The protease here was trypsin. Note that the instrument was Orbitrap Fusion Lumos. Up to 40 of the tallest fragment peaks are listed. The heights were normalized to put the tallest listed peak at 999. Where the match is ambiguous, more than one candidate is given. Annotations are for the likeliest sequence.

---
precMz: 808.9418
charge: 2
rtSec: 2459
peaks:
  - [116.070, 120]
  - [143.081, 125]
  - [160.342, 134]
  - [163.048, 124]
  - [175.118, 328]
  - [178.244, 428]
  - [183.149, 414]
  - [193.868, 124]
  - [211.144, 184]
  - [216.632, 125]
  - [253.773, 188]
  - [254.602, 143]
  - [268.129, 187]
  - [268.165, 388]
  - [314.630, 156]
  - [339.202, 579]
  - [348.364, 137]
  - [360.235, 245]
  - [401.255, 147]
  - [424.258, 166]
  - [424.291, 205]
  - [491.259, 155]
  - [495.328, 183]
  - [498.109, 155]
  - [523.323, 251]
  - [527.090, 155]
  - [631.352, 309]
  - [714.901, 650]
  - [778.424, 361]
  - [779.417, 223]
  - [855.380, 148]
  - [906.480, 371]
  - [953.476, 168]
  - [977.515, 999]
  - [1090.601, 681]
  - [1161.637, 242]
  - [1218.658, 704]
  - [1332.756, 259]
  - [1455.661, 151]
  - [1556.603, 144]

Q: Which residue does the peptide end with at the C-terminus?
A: Arginine, symbol R.

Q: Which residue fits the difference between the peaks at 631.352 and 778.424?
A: The difference is 147.072, which corresponds to phenylalanine (F), residue mass 147.068.

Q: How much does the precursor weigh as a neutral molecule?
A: (m/z − 1.00728) × 2 = 1615.869 Da.

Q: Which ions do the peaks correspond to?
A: 977.515 is y_9, 1218.658 is y_12, 1090.601 is y_10, 714.901 is y_14^2, 339.202 is int PLGA, 183.149 is int PL-CO, 268.165 is int PLG, 906.480 is y_8, 778.424 is y_7, 175.118 is y_1, 631.352 is y_6, 523.323 is int PLGAIA, 360.235 is y_3, 1161.637 is y_11, 268.129 is b_3-H2O, 211.144 is int PL, 143.081 is int AA

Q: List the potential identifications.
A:
1) STPLGAIAQFAAQ(deam)GKR (prob. 0.95)

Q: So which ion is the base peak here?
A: Assignment for m/z 977.515: y_9, i.e. the last 9 residues (AQFAAQGKR), charge 1+.

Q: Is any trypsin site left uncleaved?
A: 1 altogether: after K15.